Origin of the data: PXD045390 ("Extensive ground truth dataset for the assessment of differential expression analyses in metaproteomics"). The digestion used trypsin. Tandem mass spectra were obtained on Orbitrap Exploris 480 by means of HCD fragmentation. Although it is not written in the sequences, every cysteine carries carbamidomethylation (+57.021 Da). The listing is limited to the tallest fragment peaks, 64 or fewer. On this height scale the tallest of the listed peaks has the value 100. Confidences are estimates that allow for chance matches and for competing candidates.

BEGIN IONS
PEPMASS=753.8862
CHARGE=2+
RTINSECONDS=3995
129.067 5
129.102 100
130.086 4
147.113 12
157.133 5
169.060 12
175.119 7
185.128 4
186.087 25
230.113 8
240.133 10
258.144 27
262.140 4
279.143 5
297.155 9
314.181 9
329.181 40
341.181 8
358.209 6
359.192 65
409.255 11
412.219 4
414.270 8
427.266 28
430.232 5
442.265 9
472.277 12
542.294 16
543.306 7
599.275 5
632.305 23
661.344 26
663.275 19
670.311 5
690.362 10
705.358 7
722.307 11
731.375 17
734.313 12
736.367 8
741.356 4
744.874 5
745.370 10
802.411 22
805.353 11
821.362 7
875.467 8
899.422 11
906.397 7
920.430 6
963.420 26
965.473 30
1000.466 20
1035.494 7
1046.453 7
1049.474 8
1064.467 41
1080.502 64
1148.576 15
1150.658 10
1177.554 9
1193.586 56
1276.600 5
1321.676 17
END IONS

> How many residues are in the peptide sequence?
13 residues.

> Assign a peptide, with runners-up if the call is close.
{"GQKLDYAVCLPDK": "99%"}

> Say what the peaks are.
  129.102 y1-H2O
  130.086 y1-NH3
  147.113 y1
  169.060 b2-NH3
  186.087 b2
  262.140 y2
  297.155 b3-NH3
  314.181 b3
  341.181 y3-H2O
  359.192 y3
  409.255 b4-H2O
  427.266 b4
  472.277 y4
  542.294 b5
  632.305 y5
  661.344 y11++
  705.358 b6
  731.375 y6
  744.874 precursor-H2O++
  745.370 precursor-NH3++
  802.411 y7
  875.467 b8
  965.473 y8
  1035.494 b9
  1080.502 y9
  1148.576 b10
  1193.586 y10
  1321.676 y11
Likely also present: SGLAITGTAAPDEM[+15.9949]R (2+, m/z 753.37): y1 175.119, b3 258.144, b4 329.181, b5 442.265, y5 663.275, y6 734.313, y7 805.353, y8 906.397, y9 963.420, y10 1064.467, y11 1177.554